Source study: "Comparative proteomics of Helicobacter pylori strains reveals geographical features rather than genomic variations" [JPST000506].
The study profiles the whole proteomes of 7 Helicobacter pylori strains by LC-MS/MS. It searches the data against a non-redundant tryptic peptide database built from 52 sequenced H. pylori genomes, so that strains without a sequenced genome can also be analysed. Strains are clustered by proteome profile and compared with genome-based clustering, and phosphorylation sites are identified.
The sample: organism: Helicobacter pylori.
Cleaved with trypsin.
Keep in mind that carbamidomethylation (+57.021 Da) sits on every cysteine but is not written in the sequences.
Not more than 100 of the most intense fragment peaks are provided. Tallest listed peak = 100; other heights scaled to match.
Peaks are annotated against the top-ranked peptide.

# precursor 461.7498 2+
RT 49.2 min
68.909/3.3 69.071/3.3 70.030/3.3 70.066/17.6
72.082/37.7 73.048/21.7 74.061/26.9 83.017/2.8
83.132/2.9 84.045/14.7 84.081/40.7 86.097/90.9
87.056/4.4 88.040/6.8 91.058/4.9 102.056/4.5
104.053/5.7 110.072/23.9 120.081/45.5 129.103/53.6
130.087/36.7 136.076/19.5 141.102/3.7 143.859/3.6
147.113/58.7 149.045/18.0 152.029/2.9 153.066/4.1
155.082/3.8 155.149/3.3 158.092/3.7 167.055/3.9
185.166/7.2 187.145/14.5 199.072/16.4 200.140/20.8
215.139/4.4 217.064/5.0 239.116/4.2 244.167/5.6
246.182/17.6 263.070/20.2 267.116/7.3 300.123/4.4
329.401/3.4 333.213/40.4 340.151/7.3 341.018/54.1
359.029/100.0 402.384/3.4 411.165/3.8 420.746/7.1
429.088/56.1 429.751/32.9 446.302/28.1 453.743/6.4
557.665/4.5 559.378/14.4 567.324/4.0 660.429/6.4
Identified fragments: 72.082 is Imm-V | 74.061 is Imm-T | 84.081 is Imm-K-NH3 | 86.097 is Imm-L/I | 88.040 is Imm-D | 104.053 is Imm-M | 129.103 is y1-H2O | 130.087 is y1-NH3 | 147.113 is y1 | 199.072 is b2-CH4SO | 215.139 is y4-NH3^2 | 246.182 is y2 | 263.070 is b2 | 333.213 is y3 | 429.751 is prec-CH4SO^2 | 446.302 is y4 | 559.378 is y5 | 660.429 is y6
Candidates: {"M(+15.99)DTILSVK": "secure, 99%"}
Mods: oxidation on M1
Theoretical neutral mass: 921.4841 Da
Backbone bonds with an ion: 6 of 7
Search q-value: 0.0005